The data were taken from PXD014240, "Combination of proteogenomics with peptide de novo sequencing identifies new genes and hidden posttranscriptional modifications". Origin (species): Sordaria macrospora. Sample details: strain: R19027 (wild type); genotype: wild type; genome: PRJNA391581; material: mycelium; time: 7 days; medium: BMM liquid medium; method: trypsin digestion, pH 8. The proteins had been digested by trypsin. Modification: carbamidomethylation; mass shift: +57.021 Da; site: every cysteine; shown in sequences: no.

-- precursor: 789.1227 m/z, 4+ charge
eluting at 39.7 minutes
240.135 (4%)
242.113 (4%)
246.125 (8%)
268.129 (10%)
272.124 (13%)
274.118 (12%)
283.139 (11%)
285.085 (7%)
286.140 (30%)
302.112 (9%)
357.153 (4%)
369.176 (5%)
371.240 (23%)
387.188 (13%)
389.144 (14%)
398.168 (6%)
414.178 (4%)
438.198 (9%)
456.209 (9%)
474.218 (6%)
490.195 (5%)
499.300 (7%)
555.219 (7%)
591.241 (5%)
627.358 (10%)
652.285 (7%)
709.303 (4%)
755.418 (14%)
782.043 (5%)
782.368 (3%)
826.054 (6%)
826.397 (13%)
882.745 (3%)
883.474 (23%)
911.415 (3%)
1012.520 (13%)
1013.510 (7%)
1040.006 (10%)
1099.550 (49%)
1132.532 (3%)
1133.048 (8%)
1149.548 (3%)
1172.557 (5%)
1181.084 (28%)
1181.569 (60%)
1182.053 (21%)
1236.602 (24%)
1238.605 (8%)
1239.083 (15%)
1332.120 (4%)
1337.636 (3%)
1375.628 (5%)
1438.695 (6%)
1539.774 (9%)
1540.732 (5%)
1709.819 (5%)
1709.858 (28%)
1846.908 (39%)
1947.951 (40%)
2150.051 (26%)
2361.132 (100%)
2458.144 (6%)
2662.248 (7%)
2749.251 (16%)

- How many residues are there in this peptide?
  The peptide is 28 residues long.

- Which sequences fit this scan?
  TTTTSWDPNAMTHGITTTHSEQQQQPVR
Est. probability: 0.99

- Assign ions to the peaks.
  2361.132 [y21], 1099.550 [y9], 1947.951 [y17], 1846.908 [y16], 286.140 [b3-H2O], 1709.858 [y15], 1181.084 [y21^2], 2150.051 [y19], 1236.602 [y10], 883.474 [y7], 371.240 [y3], 2749.251 [y24], 389.144 [int. SWD], 755.418 [y6], 1012.520 [y8], 387.188 [b4-H2O], 274.118 [int. SW], 283.139 [int. PNA], 627.358 [y5], 1040.006 [y18^2], 1539.774 [y13], 302.112 [int. WD], 1238.605 [y22^2], 246.125 [int. SW-CO], 499.300 [y4], 652.285 [int. PNAMTH], 2662.248 [y23], 474.218 [b5-H2O], 826.054 [y22^3], 1438.695 [y12], 2458.144 [y22-H2O], 398.168 [int. DPNA], 1172.557 [y21-NH3^2], 490.195 [int. TSWD], 414.178 [int. PNAM], 1337.636 [y11], 1132.532 [y20^2]

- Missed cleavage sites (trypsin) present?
  No site was missed.

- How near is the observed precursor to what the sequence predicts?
  Computed m/z 789.1218, giving +1.1 ppm error.

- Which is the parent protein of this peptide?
  Uncharacterized protein (SMACR_03796, A0A8S9A4V9), residues 19 to 46.

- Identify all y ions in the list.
  y3, y4, y5, y6, y7, y8, y9, y10, y11, y12, y13, y15, y16, y17, y18, y19, y20, y21, y22, y23 and y24.